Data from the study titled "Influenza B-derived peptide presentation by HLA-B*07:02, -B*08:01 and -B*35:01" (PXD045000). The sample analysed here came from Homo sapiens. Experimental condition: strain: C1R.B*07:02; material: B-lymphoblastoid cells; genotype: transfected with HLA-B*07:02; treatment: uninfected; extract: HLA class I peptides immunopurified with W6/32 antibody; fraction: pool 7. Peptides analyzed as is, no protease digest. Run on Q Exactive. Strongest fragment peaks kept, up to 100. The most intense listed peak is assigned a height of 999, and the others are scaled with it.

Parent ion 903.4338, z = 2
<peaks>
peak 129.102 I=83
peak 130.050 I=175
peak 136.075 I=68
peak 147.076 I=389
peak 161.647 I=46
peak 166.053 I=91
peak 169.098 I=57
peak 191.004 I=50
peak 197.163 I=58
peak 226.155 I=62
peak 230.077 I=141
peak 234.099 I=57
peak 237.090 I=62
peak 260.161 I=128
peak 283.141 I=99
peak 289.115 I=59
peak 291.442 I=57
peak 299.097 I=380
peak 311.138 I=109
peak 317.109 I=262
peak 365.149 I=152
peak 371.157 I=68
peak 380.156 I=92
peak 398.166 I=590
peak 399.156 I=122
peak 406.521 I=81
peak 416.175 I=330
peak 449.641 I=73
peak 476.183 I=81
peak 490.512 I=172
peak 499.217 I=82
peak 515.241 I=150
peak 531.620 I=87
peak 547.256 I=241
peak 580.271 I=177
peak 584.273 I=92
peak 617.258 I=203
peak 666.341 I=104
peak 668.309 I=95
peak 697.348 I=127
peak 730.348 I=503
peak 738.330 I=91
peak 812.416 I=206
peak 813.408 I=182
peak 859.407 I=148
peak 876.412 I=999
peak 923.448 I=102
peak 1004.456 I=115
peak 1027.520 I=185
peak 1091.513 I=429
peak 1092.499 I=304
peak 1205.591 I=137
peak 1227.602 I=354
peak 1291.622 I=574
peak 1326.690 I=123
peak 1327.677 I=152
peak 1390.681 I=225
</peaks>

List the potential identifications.
DNSVVSLSQPKM[+15.9949]DELQ
Match probability: 99%
Close rivals: -

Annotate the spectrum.
130.050 -> y1-NH3, 147.076 -> y1, 226.155 -> int. PK, 230.077 -> b2, 260.161 -> y2, 289.115 -> a3, 299.097 -> b3-H2O, 317.109 -> b3, 398.166 -> b4-H2O, 399.156 -> b4-NH3, 416.175 -> b4, 515.241 -> b5, 584.273 -> b6-H2O, 617.258 -> int. PKM[+15.9949]DE, 697.348 -> b7-H2O, 730.348 -> int. PKM[+15.9949]DEL, 812.416 -> y7-CH4SO, 876.412 -> y7, 1004.456 -> y8, 1027.520 -> b10, 1091.513 -> y9, 1291.622 -> y11, 1326.690 -> y12-CH4SO, 1390.681 -> y12

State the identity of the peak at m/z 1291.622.
For m/z 1291.622, the assignment is y11: the last 11 residues (SLSQPKMDELQ), charge 1+.